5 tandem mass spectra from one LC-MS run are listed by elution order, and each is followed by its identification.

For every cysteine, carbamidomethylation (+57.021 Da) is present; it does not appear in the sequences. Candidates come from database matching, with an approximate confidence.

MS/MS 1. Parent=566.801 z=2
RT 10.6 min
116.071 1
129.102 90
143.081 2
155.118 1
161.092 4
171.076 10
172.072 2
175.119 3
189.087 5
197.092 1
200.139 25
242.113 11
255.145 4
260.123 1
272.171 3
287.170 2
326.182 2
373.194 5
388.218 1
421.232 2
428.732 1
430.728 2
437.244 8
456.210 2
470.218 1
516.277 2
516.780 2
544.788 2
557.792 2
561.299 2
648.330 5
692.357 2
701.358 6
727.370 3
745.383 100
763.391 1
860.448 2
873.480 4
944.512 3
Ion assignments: 175.119 (y1), 272.171 (y2), 561.299 (y5), 648.330 (y6), 745.383 (y7), 373.194 (y7++), 873.480 (y8), 437.244 (y8++), 944.512 (y9), 516.277 (y10++), 189.087 (b2), 260.123 (b3), 388.218 (b4), 255.145 (y2-NH3), 727.370 (y7-H2O), 428.732 (y8-NH3++), 171.076 (b2-H2O), 242.113 (b3-H2O), 161.092 (a2), 557.792 (precursor-H2O++), 200.139 (internal AK), 287.170 (internal SAK), 516.780 (y10++ isotope)
Match: TSAKPSSTTPR
Reliability: very strong, 99%
Residues whose order the peaks leave open: S7-T9

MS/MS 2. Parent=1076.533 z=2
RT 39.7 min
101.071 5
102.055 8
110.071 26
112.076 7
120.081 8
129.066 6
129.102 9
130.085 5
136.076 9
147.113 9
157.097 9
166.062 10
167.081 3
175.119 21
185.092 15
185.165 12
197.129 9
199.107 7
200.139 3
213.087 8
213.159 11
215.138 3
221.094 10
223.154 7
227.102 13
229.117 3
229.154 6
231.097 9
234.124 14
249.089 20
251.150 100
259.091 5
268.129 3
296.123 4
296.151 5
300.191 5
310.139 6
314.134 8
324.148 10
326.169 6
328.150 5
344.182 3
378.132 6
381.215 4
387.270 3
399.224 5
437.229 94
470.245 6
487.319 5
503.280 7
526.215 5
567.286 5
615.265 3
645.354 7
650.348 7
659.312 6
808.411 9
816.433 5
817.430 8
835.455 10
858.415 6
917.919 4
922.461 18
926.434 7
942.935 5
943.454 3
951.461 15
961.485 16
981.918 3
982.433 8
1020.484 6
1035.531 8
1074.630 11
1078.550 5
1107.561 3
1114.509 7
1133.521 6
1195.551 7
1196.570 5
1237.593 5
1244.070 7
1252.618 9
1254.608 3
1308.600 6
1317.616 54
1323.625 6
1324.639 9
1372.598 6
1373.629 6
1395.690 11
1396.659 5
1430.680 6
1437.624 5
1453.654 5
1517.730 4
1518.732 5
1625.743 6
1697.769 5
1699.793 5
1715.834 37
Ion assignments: 175.119 (y1), 470.245 (y4), 961.485 (y9), 1317.616 (y13), 659.312 (y13++), 1517.730 (y15), 1715.834 (y17), 858.415 (y17++), 951.461 (y18++), 251.150 (b2), 437.229 (b3), 817.430 (b7-H2O), 223.154 (a2), 129.102 (internal VG-CO), 157.097 (internal VG), 167.081 (internal PS-H2O), 185.092 (internal PS), 199.107 (internal PT), 296.151 (internal HW-CO), 324.148 (internal HW), 399.224 (internal PTSL), 110.071 (Imm-H), 120.081 (Imm-F), 1518.732 (y15 isotope)
Match: LHWPTSLPSGDAFSSVGTHR
Reliability: strong, 90%
Residues whose order the peaks leave open: L1-H2, P4-T5, S6-L7, P8-D11, A12-V16, G17-H19

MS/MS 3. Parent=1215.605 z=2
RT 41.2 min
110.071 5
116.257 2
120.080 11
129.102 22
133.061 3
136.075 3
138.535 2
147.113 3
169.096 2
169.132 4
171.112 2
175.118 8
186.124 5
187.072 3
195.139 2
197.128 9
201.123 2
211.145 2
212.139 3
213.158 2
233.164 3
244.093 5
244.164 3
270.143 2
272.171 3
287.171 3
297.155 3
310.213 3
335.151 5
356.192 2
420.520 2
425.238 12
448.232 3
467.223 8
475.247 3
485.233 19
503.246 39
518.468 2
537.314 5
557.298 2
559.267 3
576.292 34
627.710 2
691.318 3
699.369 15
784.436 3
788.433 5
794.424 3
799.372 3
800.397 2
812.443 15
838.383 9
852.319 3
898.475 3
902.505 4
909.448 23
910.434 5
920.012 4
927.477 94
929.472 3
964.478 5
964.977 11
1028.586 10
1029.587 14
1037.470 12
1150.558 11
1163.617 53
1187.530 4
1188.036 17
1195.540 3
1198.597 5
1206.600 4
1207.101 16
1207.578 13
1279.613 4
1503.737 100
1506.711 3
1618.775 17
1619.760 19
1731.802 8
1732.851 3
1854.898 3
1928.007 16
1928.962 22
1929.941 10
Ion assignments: 175.118 (y1), 335.151 (y2), 448.232 (y3), 576.292 (y4), 691.318 (y5), 838.383 (y6), 1037.470 (y8), 1150.558 (y9), 1503.737 (y12), 1618.775 (y13), 1928.007 (y16), 964.478 (y16++), 186.124 (b2), 287.171 (b3), 503.246 (b5), 699.369 (b7), 812.443 (b8), 927.477 (b9), 1854.898 (b17), 559.267 (y4-NH3), 169.096 (b2-NH3), 270.143 (b3-NH3), 356.192 (b4-H2O), 485.233 (b5-H2O), 910.434 (b9-NH3), 475.247 (a5), 1206.600 (precursor-H2O++), 1207.101 (precursor-NH3++), 169.132 (internal PV-CO), 197.128 (internal PV), 213.158 (internal VL), 244.093 (internal DQ), 310.213 (internal PVL), 425.238 (internal PVLD), 120.080 (Imm-F), 964.977 (y16++ isotope)
Match: KGTSEPVLDPQQIQAFDQLCR
Reliability: very strong, 99%
Residues whose order the peaks leave open: K1-G2, S4-E5, P6-V7, P10-Q12, Q14-A15

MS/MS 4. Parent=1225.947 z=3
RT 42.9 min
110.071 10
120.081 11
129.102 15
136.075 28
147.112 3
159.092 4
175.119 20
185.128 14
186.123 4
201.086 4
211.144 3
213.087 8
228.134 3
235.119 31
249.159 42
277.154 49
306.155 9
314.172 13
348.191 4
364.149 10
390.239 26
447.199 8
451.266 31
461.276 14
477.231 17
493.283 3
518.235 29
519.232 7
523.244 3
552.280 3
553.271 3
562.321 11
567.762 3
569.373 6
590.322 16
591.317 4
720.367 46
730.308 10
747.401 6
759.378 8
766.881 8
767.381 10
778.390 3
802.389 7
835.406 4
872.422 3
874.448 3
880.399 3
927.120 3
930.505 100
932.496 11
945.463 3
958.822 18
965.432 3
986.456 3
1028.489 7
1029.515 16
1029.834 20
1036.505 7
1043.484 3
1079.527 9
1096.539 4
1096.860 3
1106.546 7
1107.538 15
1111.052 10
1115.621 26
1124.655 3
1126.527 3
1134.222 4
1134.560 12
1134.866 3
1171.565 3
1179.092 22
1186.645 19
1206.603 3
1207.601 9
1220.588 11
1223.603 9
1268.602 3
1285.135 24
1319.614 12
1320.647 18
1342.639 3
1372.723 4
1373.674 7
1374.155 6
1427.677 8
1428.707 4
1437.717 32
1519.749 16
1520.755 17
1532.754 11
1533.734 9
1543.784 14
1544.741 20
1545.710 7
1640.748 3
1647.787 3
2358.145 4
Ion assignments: 175.119 (y1), 451.266 (y3), 720.367 (y6), 930.505 (y8), 1115.621 (y10), 1186.645 (y11), 1372.723 (y12), 1532.754 (y13), 766.881 (y13++), 1647.787 (y14), 945.463 (y16++), 1179.092 (y20++), 1285.135 (y22++), 1320.647 (y23++), 1437.717 (y25++), 1543.784 (y27++), 277.154 (b2), 390.239 (b3), 461.276 (b4), 590.322 (b5), 802.389 (b7), 1036.505 (b9), 1107.538 (b10), 1319.614 (b12), 1545.710 (b14), 1373.674 (b24++), 872.422 (y15-NH3++), 1428.707 (y25-H2O++), 249.159 (a2), 562.321 (a5), 185.128 (internal LA), 186.123 (internal GK), 201.086 (internal AE), 211.144 (internal PI), 213.087 (internal PD), 235.119 (internal PH), 306.155 (internal PHA), 314.172 (internal LAE), 447.199 (internal PDPH), 518.235 (internal PDPHA), 110.071 (Imm-H), 136.075 (Imm-Y), 159.092 (Imm-W), 767.381 (y13++ isotope)
Match: YILAEPDPHAPDPEKLELDCWAGKPIPGDLYR
Reliability: very strong, 99%
Residues whose order the peaks leave open: Y1-I2, P6-D7, P8-H9, P11-D12, P13-E14, K15-L16, E17-L18, G23-K24, P25-I26, P27-D29, L30-Y31

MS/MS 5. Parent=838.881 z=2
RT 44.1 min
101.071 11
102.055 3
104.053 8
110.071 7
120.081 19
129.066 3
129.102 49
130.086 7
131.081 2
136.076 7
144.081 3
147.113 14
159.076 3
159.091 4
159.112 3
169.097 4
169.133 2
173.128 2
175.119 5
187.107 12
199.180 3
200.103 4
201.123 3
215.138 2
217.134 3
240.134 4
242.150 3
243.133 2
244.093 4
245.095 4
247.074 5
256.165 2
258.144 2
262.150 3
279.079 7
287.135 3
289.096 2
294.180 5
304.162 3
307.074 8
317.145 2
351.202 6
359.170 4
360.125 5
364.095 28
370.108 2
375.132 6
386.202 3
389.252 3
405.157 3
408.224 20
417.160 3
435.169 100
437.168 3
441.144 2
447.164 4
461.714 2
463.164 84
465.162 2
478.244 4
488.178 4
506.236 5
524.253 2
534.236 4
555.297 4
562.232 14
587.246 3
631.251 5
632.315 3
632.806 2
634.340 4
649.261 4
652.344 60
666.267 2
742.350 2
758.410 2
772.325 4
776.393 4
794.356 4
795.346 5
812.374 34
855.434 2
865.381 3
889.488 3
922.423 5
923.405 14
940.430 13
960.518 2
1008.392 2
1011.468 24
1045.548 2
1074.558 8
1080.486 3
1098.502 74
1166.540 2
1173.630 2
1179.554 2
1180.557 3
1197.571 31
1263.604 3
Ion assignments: 147.113 (y1), 294.180 (y2), 351.202 (y3), 408.224 (y4), 555.297 (y5), 652.344 (y6), 812.374 (y7), 940.430 (y8), 1011.468 (y9), 506.236 (y9++), 1098.502 (y10), 1197.571 (y11), 865.381 (b8), 129.102 (y1-H2O), 130.086 (y1-NH3), 795.346 (y7-NH3), 923.405 (y8-NH3), 1080.486 (y10-H2O), 1179.554 (y11-H2O), 1008.392 (b9-NH3), 240.134 (internal VSA-H2O), 256.165 (internal GVV), 258.144 (internal VSA), 287.135 (internal SAQ), 359.170 (internal PFGG), 386.202 (internal VSAQ), 405.157 (internal CPF), 447.164 (internal SAQC), 101.071 (Imm-Q), 120.081 (Imm-F), 136.076 (Imm-Y), 1180.557 (y11-H2O isotope)
Match: CYGVVSAQCPFGGFK
Reliability: very strong, 99%
Residues whose order the peaks leave open: C1-V4

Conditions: Species sampled: Homo sapiens. Sample conditions: run type: fraction series; strain: HCCLM3; material: cells; health: hepatocellular carcinoma; method: Q Exactive, data-dependent LC-MS/MS. Ion dissociation was performed by HCD.